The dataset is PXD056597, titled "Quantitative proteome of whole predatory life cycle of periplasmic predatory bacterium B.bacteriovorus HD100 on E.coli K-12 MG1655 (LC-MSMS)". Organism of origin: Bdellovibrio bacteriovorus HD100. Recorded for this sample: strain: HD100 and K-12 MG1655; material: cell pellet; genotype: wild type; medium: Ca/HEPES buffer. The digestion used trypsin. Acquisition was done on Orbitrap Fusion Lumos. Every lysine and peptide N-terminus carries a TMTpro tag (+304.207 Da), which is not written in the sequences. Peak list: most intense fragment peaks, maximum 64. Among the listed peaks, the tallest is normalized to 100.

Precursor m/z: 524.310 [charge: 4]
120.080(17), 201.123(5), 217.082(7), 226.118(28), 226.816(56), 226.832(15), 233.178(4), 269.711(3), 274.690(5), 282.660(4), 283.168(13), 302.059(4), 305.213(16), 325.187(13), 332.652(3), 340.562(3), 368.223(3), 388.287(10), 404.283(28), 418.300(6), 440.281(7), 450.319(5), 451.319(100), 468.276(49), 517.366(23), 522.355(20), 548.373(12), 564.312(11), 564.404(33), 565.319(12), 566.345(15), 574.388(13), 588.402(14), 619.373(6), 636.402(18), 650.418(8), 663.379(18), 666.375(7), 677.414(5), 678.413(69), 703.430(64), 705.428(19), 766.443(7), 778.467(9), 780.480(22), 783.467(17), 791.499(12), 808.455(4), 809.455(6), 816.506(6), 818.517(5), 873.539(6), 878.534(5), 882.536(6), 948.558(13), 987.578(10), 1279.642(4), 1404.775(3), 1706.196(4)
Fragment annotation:
- 451.319: y1+ +K
- 522.355: y2+ +A
- 636.402: y3+ +N
- 783.467: y4+ +F
- 882.536: y5+ +V
- 404.283: b1+ +V
- 517.366: b2+ +L
- 588.402: b3+ +A
- 703.430: b4+ +D
- 816.506: b5+ +I
- 873.539: b6+ +G
- 987.578: b7+ +N
- 619.373: y3-NH3+
- 766.443: y4-NH3+
- 325.187: internal-PQV
- 120.080: immonium F
- 305.213: whole tag
Possible sequences:
  VLADIGNPQVFNAK, 99%
Modifications: only the fixed ones | Calculated mass: 2093.2130 Da | Matched intensity: 41% | Backbone bonds with an ion: 12 of 13 | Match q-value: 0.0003